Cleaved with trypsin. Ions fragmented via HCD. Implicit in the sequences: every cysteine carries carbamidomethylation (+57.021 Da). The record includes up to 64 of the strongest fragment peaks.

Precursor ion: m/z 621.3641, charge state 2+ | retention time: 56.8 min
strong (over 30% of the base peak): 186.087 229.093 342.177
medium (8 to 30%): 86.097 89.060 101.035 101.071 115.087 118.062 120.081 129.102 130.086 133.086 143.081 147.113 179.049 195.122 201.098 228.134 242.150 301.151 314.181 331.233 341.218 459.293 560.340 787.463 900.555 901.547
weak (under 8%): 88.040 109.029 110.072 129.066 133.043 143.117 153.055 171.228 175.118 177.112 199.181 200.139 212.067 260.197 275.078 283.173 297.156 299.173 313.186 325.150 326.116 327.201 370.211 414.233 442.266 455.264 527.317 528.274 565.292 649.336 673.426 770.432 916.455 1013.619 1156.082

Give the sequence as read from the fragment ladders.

The precursor appears at m/z 621.3641 with charge 2+; its neutral mass is 1240.714 Da.

Series: y; read from: C-terminus; start: water plus a proton (19.018):
y1 147.113: +128.095 = K
y2 260.197: +113.084 = L/I
y3 331.233: +71.036 = A
y4 459.293: +128.060 = Q
y5 560.340: +101.047 = T
y6 673.426: +113.086 = L/I
y7 787.463: +114.037 = N
y8 900.555: +113.092 = L/I
From the last y ion to the whole peptide (MH+): 341.17 = an open gap

b series | from N-terminus | start H+ (1.007):
b1 101.035: +100.028 = G with the terminal +43.01
b2 229.093: +128.058 = Q
b3 342.177: +113.084 = L/I
b4 455.264: +113.087 = L/I

This spectrum was matched to (+43.01)-GQILNLTQALK, which has a computed mass of 1240.714 Da. Caveat: nothing in these steps tells L from I.

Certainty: almost certain, 99%
Assigned peaks: imm. L/I = 86.097; b_1 = 101.035; imm. Q = 101.071; y_1-H2O = 129.102; y_1-NH3 = 130.086; y_1 = 147.113; LN-CO internal = 200.139; a_2 = 201.098; b_2-NH3 = 212.067; LN internal = 228.134; b_2 = 229.093; QI internal = 242.150; y_2 = 260.197; TQA internal = 301.151; QAL internal = 313.186; a_3 = 314.181; b_3-NH3 = 325.150; y_3 = 331.233; ILN internal = 341.218; b_3 = 342.177; LTQA internal = 414.233; y_4-NH3 = 442.266; b_4 = 455.264; y_4 = 459.293; y_5 = 560.340; y_6 = 673.426; y_7-NH3 = 770.432; y_7 = 787.463; y_8 = 900.555